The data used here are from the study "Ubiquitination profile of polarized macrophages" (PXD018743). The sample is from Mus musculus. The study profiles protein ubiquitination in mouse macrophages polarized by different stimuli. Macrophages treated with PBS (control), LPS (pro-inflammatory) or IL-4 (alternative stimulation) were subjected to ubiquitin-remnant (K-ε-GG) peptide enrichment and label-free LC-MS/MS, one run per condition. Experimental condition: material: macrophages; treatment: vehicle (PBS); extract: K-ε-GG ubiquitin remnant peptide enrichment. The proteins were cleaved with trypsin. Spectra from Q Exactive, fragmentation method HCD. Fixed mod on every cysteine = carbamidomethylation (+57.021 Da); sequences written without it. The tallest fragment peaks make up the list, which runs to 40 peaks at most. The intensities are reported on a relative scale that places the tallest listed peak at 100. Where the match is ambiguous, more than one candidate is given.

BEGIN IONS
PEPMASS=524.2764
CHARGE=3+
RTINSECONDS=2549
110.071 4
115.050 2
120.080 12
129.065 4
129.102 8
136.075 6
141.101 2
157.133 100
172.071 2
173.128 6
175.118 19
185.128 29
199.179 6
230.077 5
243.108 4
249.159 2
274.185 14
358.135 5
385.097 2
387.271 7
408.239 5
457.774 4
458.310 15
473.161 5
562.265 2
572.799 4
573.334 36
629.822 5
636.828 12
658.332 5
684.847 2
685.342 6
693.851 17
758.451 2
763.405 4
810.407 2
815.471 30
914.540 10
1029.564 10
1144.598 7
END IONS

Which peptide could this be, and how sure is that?
AIAGNDDVK[GG]DAIVR
Match confidence: near certain

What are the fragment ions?
int. AG at 129.065, a2 at 157.133, int. GN at 172.071, y1 at 175.118, b2 at 185.128, int. ND at 230.077, int. AGN at 243.108, y2 at 274.185, int. AGND at 358.135, y3 at 387.271, y6 2+ at 408.239, y7 2+ at 457.774, y4 at 458.310, y9 2+ at 572.799, y5 at 573.334, y10 2+ at 629.822, y11 2+ at 658.332, y12-H2O 2+ at 684.847, y12-NH3 2+ at 685.342, y12 2+ at 693.851, y6 at 815.471, y7 at 914.540, y8 at 1029.564, y9 at 1144.598

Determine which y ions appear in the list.
y1, y2, y3, y4, y5, y6, y7, y8, y9, y10, y11 and y12.

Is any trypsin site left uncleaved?
No.